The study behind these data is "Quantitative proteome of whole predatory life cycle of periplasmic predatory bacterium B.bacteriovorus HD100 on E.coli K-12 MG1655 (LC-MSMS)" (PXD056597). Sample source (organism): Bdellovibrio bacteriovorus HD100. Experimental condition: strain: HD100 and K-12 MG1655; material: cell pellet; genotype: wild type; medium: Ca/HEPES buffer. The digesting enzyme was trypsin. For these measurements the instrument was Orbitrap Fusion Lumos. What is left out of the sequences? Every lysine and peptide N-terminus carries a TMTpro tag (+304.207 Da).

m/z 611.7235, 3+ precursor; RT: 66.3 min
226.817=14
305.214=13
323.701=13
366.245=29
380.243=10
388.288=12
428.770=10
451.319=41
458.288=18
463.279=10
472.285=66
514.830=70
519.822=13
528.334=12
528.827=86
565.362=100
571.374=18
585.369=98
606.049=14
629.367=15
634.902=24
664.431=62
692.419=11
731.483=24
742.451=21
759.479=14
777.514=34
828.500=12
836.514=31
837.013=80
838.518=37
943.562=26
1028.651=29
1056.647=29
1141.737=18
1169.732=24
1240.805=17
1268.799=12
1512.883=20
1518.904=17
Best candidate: RANIPSILVNK, probability 50%; alternatively RANIPSIIVNK, probability 50%
I/L variants: identical fragment masses.
Precursor neutral mass: 1832.149 Da
Peak annotations under the best match: 451.319 (y1), 565.362 (y2), 664.431 (y3), 777.514 (y4), 458.288 (y10^3), 323.701 (b3^2), 759.479 (b4), 380.243 (b4^2), 428.770 (b5^2), 943.562 (b6), 472.285 (b6^2), 1056.647 (b7), 528.827 (b7^2), 1169.732 (b8), 585.369 (b8^2), 1268.799 (b9), 634.902 (b9^2), 629.367 (b3-NH3), 742.451 (b4-NH3), 838.518 (b5-H2O), 463.279 (b6-H2O^2), 519.822 (b7-H2O^2), 731.483 (a4), 1028.651 (a7), 1141.737 (a8), 1240.805 (a9), 606.049 (precursor-NH3^3), 305.214 (tag ion)